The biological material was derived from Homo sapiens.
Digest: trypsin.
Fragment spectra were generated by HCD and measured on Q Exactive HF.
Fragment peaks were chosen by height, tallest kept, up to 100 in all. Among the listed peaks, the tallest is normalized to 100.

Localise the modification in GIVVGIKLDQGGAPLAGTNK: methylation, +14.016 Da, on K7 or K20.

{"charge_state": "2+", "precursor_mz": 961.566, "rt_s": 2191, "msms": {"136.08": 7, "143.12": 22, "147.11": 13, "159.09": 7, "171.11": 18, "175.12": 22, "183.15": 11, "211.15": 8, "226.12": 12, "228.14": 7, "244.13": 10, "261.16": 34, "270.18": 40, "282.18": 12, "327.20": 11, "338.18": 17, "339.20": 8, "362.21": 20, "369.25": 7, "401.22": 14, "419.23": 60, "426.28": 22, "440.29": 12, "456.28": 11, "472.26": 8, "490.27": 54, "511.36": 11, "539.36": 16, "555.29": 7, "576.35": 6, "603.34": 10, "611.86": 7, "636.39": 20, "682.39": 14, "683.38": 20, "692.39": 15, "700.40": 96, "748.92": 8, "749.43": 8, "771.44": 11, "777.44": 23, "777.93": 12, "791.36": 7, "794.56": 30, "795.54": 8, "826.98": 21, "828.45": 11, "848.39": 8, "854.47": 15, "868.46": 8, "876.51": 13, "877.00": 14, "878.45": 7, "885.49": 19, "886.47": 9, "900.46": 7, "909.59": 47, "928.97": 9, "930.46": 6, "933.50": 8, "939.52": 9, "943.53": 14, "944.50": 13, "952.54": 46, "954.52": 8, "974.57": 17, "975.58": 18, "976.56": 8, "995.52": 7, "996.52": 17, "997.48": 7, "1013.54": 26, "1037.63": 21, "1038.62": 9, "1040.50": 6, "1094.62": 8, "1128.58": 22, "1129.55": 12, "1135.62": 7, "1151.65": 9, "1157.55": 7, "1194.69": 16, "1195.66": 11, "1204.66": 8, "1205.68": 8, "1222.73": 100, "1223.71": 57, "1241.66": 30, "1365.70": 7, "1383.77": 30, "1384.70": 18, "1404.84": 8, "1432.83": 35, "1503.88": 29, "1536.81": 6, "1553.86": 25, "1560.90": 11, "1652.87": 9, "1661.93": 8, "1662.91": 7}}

Fits K7, not K20: y4+ at 419.23, y7+ at 700.40 and b13+ at 1222.73. Modification site K7, peptide GIVVGIK[Methyl]LDQGGAPLAGTNK.

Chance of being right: 0.90
Interpreted peaks:
* 143.12 = a2+
* 147.11 = y1+
* 171.11 = b2+
* 183.15 = int PL-CO
* 211.15 = int PL
* 226.12 = int GAP
* 244.13 = y2-NH3+
* 261.16 = y2+
* 270.18 = b3+
* 282.18 = int APL
* 362.21 = y3+
* 369.25 = b4+
* 401.22 = y4-H2O+
* 419.23 = y4+
* 426.28 = b5+
* 472.26 = y5-H2O+
* 490.27 = y5+
* 511.36 = a6+
* 539.36 = b6+
* 576.35 = b12++
* 603.34 = y6+
* 611.86 = b13++
* 682.39 = y7-H2O+
* 683.38 = y7-NH3+
* 692.39 = y14++
* 700.40 = y7+
* 748.92 = y15++
* 771.44 = y8+
* 777.44 = y16++
* 794.56 = b8+
* 826.98 = y17++
* 828.45 = y9+
* 868.46 = y10-NH3+
* 876.51 = y18++
* 885.49 = y10+
* 909.59 = b9+
* 995.52 = y11-H2O+
* 996.52 = y11-NH3+
* 1013.54 = y11+
* 1037.63 = b10+
* 1128.58 = y12+
* 1205.68 = b13-NH3+
* 1222.73 = b13+
* 1241.66 = y13+
* 1383.77 = y14+
* 1432.83 = b15+
* 1503.88 = b16+
* 1553.86 = y16+
* 1560.90 = b17+